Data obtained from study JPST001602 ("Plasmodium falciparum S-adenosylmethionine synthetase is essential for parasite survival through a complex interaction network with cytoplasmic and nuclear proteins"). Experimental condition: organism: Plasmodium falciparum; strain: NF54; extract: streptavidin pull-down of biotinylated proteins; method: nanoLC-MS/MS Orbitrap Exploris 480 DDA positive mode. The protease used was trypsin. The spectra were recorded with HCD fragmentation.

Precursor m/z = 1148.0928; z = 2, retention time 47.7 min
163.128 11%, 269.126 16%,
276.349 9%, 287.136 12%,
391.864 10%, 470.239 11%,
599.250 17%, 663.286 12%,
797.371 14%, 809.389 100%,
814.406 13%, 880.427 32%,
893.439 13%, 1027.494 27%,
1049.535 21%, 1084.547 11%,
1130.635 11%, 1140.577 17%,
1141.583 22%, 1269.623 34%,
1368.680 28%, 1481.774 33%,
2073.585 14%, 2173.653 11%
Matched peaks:
599.250 y(4)
809.389 y(6)
880.427 y(7)
1027.494 y(8)
1140.577 y(9)
1269.623 y(10)
1368.680 y(11)
1481.774 y(12)
287.136 b(3)
814.406 b(8)
269.126 b(3)-H2O
663.286 internal PLC[+57.0215]EY
1141.583 y(9) iso1
Suggested sequence: ATNLSNNVLVEIFAPLC[+57.0215]EYK
Match confidence: high
Modified residues: carbamidomethylation on C17 | Elemental formula: C103H163N25O32S | Calculated mass: 2294.1617 Da | Precursor mass error: +4.1 ppm | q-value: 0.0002